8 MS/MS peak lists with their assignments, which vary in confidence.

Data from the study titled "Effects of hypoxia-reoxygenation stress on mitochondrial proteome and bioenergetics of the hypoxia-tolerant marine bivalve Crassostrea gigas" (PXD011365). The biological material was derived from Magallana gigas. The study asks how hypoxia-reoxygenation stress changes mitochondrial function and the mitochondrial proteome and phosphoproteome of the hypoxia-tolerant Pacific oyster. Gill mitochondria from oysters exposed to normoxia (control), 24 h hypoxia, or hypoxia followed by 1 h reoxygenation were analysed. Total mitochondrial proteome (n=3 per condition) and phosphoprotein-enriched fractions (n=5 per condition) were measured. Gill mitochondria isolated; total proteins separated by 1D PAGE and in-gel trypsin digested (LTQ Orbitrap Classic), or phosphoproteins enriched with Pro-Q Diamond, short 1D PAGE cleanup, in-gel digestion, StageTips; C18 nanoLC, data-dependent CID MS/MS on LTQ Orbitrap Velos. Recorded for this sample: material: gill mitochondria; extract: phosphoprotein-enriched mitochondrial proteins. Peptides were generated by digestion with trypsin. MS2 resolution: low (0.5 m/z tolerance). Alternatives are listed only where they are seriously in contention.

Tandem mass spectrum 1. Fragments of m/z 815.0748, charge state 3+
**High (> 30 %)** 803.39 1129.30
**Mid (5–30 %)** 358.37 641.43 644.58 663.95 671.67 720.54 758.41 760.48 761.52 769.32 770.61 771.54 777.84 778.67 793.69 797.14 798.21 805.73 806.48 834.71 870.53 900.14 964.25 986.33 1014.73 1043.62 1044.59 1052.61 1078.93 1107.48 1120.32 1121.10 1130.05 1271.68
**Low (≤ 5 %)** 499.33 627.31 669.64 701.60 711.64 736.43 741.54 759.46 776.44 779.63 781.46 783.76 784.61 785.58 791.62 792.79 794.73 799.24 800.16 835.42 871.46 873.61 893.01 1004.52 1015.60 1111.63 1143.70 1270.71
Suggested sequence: ENLGQVQTSLQQLDLMQTQTPA 0.60
Fragment ions:
1129.30 b20(2+)
1120.32 b20-H2O(2+)
834.71 b15(2+)
900.14 b16(2+)
1078.93 b19(2+)
1014.73 b18(2+)
720.54 b13(2+)
964.25 b17(2+)
758.41 y7-H2O
769.32 b7
1052.61 b10-H2O
663.95 b12(2+)
641.43 b6
870.53 b8
776.44 y7
759.46 y7-H2O 13C
627.31 y6-H2O
1004.52 y9
499.33 y5-H2O

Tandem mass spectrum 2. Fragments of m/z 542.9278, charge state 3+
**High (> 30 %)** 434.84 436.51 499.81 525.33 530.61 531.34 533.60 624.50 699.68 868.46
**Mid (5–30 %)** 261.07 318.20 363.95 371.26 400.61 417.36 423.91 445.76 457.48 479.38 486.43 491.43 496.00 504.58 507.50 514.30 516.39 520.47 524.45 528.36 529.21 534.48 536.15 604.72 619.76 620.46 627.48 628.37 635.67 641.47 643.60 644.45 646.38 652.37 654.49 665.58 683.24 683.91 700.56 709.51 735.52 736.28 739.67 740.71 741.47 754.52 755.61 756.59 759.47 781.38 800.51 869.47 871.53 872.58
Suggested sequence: MNDALTLSEDYINK 0.90
Molecular formula: C69H111N17O26S | Precursor mass error: +0.5 ppm | Matched intensity: 19% | Bonds covered: 6 of 13
Fragment ions:
868.46 y7
434.84 y7(2+)
652.37 y5
646.38 b6
781.38 y6
491.43 y8(2+)
759.47 b7
423.91 b8(2+)
683.91 b12(2+)
627.48 b11(2+)
869.47 y7 13C

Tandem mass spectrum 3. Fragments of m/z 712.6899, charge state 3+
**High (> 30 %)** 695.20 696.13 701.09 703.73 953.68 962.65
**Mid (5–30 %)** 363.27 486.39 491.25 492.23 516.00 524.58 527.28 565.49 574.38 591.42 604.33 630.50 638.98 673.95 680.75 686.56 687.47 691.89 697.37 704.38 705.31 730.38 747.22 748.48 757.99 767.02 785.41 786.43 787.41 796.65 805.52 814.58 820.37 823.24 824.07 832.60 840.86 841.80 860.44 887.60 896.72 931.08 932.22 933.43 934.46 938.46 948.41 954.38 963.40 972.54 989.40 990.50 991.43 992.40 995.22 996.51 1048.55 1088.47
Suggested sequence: LVNEAGYLEVNNDTLQSTR 0.99
Molecular formula: C90H146N26O34 | Precursor mass error: -0.8 ppm | Matched intensity: 39% | Bonds covered: 14 of 18
Fragment ions:
695.20 y12(2+)
962.65 y17(2+)
805.52 y14(2+)
767.02 b14(2+)
989.40 b9
887.60 b16(2+)
491.25 y4
931.08 b17(2+)
638.98 y11(2+)
604.33 y5
363.27 y3
705.31 y6
990.50 b9 13C
1048.55 y9
860.44 b8
1088.47 b10
574.38 y10(2+)
934.46 y8
840.86 y15(2+)
492.23 y4 13C
820.37 y7
527.28 b5

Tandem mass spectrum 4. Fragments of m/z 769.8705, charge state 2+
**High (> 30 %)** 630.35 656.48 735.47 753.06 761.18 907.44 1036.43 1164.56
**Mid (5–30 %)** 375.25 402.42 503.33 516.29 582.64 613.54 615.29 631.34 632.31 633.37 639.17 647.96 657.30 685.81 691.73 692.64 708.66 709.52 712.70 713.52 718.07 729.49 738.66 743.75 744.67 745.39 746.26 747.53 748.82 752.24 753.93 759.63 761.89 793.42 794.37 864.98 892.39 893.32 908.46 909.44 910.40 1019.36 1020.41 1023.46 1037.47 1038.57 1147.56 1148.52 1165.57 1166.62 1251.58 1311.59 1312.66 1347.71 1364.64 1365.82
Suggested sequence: NLFQENYNNNIR 0.99
Molecular formula: C66H99N21O22 | Precursor mass error: -0.6 ppm | Matched intensity: 58% | Bonds covered: 9 of 11
Fragment ions:
656.48 y10(2+)
761.18 precursor-H2O(2+)
907.44 y7
1164.56 y9
1036.43 y8
630.35 y5
1037.47 y8 13C
908.46 y7 13C
793.42 y6
1165.57 y9 13C
909.44 b7
375.25 b3
632.31 b5
516.29 y4
1311.59 y10
631.34 y5 13C
892.39 b7-NH3
746.26 b6
1312.66 y10 13C
794.37 y6 13C
1147.56 y9-NH3
1364.64 b11
910.40 b7 13C
1347.71 b11-NH3
615.29 b5-NH3
1251.58 b10
503.33 b4
1148.52 y9-NH3 13C
1365.82 b11 13C
633.37 b5 13C
1023.46 b8

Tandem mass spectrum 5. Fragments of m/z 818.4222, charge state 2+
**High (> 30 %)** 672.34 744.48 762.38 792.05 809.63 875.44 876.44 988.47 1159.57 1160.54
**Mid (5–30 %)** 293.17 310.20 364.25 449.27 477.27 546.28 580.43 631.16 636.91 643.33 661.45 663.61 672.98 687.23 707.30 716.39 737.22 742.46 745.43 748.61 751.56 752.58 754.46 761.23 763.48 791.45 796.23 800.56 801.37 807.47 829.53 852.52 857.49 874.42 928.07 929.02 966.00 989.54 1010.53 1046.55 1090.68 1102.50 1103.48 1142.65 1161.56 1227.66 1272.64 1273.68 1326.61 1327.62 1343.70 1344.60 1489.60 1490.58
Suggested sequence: YEALGNIITDHVYK 0.99
Molecular formula: C75H114N18O23 | Precursor mass error: -0.4 ppm | Matched intensity: 72% | Bonds covered: 12 of 13
Fragment ions:
875.44 y7
1159.57 y10
762.38 y6
672.34 y12(2+)
1160.54 y10 13C
809.63 precursor-H2O(2+)
988.47 y8
876.44 y7 13C
546.28 y4
364.25 b3
763.48 y6 13C
761.23 b7
636.91 y11(2+)
1102.50 y9
661.45 y5
1326.61 b12
293.17 b2
580.43 y10(2+)
631.16 b6-NH3
1272.64 y11
310.20 y2
1489.60 b13
857.49 b8-NH3 or y7-H2O
1327.62 b12 13C
989.54 y8 13C
874.42 b8
1343.70 y12
1090.68 b10
1273.68 y11 13C
477.27 b4
1103.48 y9 13C
449.27 a4
643.33 y5-H2O
1227.66 b11
1490.58 b13 13C
1142.65 y10-NH3
1344.60 y12 13C

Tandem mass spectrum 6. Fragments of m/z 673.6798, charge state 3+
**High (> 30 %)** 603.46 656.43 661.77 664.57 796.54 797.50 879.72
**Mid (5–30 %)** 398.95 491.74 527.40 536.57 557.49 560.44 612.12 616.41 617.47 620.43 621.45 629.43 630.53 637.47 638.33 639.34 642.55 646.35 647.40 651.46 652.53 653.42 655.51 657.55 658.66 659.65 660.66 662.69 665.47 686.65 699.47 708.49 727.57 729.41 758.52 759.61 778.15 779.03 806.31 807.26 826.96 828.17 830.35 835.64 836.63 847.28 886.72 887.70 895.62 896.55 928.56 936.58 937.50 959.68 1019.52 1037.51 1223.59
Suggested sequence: NFPVSYEVTWPPDAIGVK 0.90
Molecular formula: C96H139N21O27 | Precursor mass error: +1.3 ppm | Matched intensity: 39% | Bonds covered: 6 of 17 | Protein match: Uncharacterized protein (A0A8W8IAR9)
Fragment ions:
796.54 y8
879.72 y16(2+)
603.46 b10-H2O(2+)
656.43 y12(2+)
797.50 y8 13C
398.95 y8(2+)
936.58 b8
699.47 y7
491.74 y9(2+)
1037.51 b9
1223.59 b10
708.49 b6
527.40 b5-H2O

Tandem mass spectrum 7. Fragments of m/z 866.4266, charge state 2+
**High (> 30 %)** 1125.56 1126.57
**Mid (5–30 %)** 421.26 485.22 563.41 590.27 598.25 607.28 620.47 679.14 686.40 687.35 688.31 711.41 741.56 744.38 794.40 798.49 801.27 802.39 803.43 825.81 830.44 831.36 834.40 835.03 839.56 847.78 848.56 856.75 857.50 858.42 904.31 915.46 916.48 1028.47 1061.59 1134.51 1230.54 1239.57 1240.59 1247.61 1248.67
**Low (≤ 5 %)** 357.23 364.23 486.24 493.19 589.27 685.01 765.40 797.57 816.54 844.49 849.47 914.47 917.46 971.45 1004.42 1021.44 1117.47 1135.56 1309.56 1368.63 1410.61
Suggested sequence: SYLENPGLM(+15.99)LLYM(+15.99)R 0.99
Molecular formula: C77H122N18O23S2 | Precursor mass error: +0.9 ppm | Matched intensity: 68% | Bonds covered: 11 of 13
Fragment ions:
1125.56 y9
1126.57 y9 13C
485.22 y3
1239.57 y10
741.56 y12(2+)
857.50 precursor-H2O(2+)
563.41 y9(2+)
1247.61 b11
1240.59 y10 13C
711.41 y5
598.25 y4
607.28 b5
858.42 y6
620.47 y10(2+)
687.35 b6-NH3
1028.47 y8
1248.67 b11 13C
744.38 b7-NH3
686.40 b6-H2O
590.27 b5-NH3
1134.51 b10
1230.54 b11-NH3
1004.42 b9-NH3
589.27 b5-H2O
364.23 b3
493.19 b4
1368.63 y11
971.45 y7
1021.44 b9
1117.47 b10-NH3
685.01 y11(2+)
1410.61 b12
1135.56 b10 13C

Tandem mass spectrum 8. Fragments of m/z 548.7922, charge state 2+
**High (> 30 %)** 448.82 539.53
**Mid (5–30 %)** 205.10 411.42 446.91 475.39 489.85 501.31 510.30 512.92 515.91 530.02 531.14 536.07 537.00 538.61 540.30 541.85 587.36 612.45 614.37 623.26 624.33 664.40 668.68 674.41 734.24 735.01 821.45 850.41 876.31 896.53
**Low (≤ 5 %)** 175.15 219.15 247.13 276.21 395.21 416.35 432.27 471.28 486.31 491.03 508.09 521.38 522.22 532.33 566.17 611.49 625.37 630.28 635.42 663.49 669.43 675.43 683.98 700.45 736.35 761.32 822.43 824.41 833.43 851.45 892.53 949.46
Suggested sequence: FGAFEELKR 0.98
Molecular formula: C51H77N13O14 | Precursor mass error: -1.3 ppm | Matched intensity: 24% | Bonds covered: 6 of 8
Fragment ions:
539.53 precursor-H2O(2+)
475.39 y8(2+)
446.91 y7(2+)
674.41 y5
821.45 y6
205.10 b2
416.35 y3
675.43 y5 13C
276.21 b3
822.43 y6 13C
949.46 y8
175.15 y1
892.53 y7